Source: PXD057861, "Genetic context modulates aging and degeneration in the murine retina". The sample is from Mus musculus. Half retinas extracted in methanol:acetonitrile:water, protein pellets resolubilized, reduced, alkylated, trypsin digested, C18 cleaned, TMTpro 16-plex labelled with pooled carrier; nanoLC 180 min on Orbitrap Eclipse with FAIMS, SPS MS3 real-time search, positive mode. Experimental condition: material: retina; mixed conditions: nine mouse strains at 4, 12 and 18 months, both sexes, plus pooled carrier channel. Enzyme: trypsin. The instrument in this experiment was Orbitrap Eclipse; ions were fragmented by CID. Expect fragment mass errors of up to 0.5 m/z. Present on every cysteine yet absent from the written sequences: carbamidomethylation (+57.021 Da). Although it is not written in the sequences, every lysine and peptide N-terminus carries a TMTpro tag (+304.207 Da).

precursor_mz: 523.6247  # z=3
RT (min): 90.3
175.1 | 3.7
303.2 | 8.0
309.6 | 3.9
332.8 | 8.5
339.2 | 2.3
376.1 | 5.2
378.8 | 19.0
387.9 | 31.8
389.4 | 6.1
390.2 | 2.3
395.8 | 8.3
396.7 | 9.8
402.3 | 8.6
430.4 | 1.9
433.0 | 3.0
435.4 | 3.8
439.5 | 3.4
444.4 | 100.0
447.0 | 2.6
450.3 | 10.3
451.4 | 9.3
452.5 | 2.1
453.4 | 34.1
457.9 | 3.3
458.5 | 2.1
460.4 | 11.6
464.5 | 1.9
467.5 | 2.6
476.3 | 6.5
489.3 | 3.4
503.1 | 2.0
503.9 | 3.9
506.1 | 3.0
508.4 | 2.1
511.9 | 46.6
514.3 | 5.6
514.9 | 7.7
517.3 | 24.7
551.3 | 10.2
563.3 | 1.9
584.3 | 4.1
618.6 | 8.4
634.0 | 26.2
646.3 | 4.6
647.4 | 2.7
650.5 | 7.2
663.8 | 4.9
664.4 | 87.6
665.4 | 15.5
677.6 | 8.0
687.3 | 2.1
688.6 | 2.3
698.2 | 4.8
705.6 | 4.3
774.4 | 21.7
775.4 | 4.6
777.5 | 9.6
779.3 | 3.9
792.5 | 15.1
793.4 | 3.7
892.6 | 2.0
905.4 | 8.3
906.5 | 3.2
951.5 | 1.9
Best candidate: ALESSLFDVQR
Confidence in the match: almost certain, 99%
Modified residues: only the fixed ones
Precursor error: -0.5 ppm
Matched intensity: 66%
Bond coverage: 9 of 10
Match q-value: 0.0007
Protein: Rootletin (Crocc, Q8CJ40)
Protein positions: 909-919
Taxon: Mus musculus
Termini: one end was not made by the enzyme
Residues the ladder does not order: A1-L2
Fragment assignments:
175.1 y1
303.2 y2
332.8 y5²⁺
387.9 b5-H2O²⁺
389.4 y6²⁺
396.7 b5²⁺
402.3 y3
433.0 y7²⁺
444.4 b6-H2O²⁺
453.4 b6²⁺
476.3 y8²⁺
489.3 b2
517.3 y4
634.0 b9²⁺
646.3 y5-H2O
664.4 y5
665.4 y5 iso1
774.4 b5-H2O
775.4 b5-H2O iso1
777.5 y6
792.5 b5
793.4 b5 iso1
905.4 b6
906.5 b6 iso1
951.5 y8